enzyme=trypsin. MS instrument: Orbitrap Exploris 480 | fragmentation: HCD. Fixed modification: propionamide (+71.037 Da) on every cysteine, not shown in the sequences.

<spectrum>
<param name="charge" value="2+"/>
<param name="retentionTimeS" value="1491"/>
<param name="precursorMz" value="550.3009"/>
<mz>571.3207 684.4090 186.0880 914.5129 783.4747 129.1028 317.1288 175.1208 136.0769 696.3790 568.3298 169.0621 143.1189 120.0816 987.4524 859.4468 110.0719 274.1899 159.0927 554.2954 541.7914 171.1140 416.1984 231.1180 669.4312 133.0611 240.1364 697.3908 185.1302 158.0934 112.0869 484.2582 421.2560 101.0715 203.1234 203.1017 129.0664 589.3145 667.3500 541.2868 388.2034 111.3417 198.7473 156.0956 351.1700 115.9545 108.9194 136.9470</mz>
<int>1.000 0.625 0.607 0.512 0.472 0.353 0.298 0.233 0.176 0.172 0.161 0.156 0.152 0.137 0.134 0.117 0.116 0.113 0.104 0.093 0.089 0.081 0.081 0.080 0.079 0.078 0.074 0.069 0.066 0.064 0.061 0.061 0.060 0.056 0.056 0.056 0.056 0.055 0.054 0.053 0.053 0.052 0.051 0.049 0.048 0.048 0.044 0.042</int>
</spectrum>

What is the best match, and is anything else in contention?
GQMVLPAEVR (very strong)

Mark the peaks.
175.1208 y1 +R
274.1899 y2 +V
571.3207 y5 +PAE
684.4090 y6 +L
783.4747 y7 +V
914.5129 y8 +M
186.0880 b2 +GQ
317.1288 b3 +M
416.1984 b4 +V
554.2954 y5-NH3
169.0621 b2-NH3
158.0934 a2
388.2034 a4
541.7914 precursor-NH3²⁺
203.1234 int. MV-CO
231.1180 int. MV
101.0715 imm(Q)
112.0869 imm(R-NH3)

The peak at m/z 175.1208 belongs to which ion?
At m/z 175.1208 the ion is y1, which denotes the last residue (R), charge 1+.

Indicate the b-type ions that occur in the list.
b2, b3 and b4.